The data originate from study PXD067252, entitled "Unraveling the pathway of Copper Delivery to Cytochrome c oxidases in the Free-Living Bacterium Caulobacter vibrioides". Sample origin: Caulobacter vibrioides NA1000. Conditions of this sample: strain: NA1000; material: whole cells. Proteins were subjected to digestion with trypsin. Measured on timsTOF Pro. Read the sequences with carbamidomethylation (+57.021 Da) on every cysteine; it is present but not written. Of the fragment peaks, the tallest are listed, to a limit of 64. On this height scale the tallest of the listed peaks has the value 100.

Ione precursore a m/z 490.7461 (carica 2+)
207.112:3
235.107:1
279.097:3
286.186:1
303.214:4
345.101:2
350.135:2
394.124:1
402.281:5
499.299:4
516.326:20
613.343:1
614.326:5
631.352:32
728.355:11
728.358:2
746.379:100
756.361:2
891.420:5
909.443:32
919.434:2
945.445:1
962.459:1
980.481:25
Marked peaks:
- y2, 303.214
- y3, 402.281
- y4, 516.326
- y5, 631.352
- y6, 746.379
- y7, 909.443
- b2, 235.107
- b3, 350.135
- y2-NH3, 286.186
- y4-NH3, 499.299
- y5-H2O, 613.343
- y5-NH3, 614.326
- a2, 207.112
- precursor, 980.481
- YD internal, 279.097
- DDN internal, 345.101
- YDD internal, 394.124
Peptide candidates: {"AYDDNVKR": "99%"}
Theoretical neutral mass: 979.4723 Da
Error: +5.4 ppm
Cleavages seen: 6 of 7
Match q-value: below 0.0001
Observed mass: 979.478 Da